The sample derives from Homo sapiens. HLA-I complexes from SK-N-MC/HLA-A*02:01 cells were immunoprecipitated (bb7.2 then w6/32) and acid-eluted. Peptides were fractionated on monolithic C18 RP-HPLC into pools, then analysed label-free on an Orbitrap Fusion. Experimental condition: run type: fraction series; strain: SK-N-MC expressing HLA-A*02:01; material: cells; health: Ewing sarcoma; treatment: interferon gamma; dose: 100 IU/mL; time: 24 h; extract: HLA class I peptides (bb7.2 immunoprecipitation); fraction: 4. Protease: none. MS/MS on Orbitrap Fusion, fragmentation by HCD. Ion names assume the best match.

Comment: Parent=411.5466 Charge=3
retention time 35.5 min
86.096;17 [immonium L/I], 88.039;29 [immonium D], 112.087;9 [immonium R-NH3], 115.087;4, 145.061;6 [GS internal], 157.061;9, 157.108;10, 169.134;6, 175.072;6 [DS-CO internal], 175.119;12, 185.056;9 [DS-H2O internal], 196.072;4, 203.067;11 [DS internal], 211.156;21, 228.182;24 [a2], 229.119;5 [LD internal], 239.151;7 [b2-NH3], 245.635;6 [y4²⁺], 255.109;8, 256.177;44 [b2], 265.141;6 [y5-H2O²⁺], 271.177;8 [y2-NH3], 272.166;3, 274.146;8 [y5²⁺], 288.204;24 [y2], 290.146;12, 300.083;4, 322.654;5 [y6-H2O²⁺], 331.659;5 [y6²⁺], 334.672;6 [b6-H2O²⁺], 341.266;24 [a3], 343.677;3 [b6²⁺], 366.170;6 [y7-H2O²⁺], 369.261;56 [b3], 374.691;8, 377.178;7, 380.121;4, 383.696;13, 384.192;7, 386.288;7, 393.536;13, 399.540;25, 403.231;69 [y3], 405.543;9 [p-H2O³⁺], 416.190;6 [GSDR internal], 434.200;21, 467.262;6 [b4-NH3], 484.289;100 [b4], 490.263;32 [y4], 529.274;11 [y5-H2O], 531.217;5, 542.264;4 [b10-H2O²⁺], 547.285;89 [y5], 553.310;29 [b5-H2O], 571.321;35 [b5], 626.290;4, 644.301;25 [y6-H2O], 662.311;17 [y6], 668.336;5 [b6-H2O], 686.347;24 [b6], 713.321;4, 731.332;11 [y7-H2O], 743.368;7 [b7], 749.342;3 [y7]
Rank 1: RVLDSDGSDRL
Confidence in the match: near certain
Formula: C49H85N17O20 | Monoisotopic mass: 1231.6157 Da | Mass error: +1.9 ppm | Intensity explained: 79% | Bond coverage: 8 of 10 | Organism: Homo sapiens | Order taken from the database: R1-V2, R10-L11